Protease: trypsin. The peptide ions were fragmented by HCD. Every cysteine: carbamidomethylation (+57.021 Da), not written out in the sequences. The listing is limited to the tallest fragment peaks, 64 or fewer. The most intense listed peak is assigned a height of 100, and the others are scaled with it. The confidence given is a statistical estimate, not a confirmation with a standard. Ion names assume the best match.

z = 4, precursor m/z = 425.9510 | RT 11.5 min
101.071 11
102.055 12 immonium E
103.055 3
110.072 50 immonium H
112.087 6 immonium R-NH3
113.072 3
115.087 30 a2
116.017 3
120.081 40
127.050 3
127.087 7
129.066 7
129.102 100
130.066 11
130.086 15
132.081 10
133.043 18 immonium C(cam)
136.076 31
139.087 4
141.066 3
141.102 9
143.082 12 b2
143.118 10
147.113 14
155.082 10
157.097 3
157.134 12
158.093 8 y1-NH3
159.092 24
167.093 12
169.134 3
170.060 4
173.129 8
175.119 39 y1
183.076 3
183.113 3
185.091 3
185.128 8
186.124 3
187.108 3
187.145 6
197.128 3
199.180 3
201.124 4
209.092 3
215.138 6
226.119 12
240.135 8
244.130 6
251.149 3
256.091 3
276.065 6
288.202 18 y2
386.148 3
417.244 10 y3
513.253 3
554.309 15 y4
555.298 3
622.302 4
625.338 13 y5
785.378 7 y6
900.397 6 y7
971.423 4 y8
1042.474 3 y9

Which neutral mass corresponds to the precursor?
The calculation (m/z − 1.00728) × 4 returns 1699.775 Da.

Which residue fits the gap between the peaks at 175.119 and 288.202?
Here the gap is 113.083, a match for leucine or isoleucine (L/I) with its residue mass of 113.084.

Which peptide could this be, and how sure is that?
1. AACDKLAADCAHELR: 0.99